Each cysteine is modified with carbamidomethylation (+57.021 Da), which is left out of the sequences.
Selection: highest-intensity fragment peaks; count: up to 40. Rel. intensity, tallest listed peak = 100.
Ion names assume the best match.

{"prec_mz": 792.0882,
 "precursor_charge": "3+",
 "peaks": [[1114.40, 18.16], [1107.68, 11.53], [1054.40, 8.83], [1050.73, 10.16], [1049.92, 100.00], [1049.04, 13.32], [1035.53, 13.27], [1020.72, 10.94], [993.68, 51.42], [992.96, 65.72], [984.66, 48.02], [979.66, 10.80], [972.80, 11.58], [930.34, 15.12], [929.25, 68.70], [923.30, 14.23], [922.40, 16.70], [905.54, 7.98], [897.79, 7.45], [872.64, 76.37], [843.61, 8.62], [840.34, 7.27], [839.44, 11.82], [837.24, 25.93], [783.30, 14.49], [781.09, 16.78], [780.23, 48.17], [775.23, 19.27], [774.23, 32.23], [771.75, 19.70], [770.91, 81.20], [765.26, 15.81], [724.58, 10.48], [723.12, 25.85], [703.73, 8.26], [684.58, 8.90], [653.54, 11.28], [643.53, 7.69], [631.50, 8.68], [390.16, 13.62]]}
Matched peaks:
653.54,y6
724.58,y7 +A
839.44,y8 +D
723.12,y13(2+)
780.23,y14(2+) +D
837.24,y15(2+) +I
872.64,y16(2+) +A
929.25,y17(2+) +L
992.96,y18(2+) +Q
1049.92,y19(2+) +L
1114.40,y20(2+) +E
390.16,b3 +M(+15.99)EL
631.50,b5 +QL
703.73,b12(2+)
840.34,y8 M+1
Sequences that fit:
1. M(+15.99)ELQLAIDLLNK(+8.01)EDAAELANK(+8.01) (99%)
Monoisotopic mass: 2373.2432 Da | Precursor error: -0.2 ppm | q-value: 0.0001 | Taxon: Staphylococcus aureus

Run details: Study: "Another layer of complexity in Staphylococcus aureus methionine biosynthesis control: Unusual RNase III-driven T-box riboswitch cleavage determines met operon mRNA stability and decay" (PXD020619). The sample under study is from Staphylococcus aureus subsp. aureus str. Newman. The sample: strain: Newman; material: cells; medium: chemically defined medium without methionine; treatment: methionine addition after methionine deprivation; dose: 10 mM methionine. Enzyme used for proteolysis: trypsin. Fragment m/z values are accurate only to about 0.5.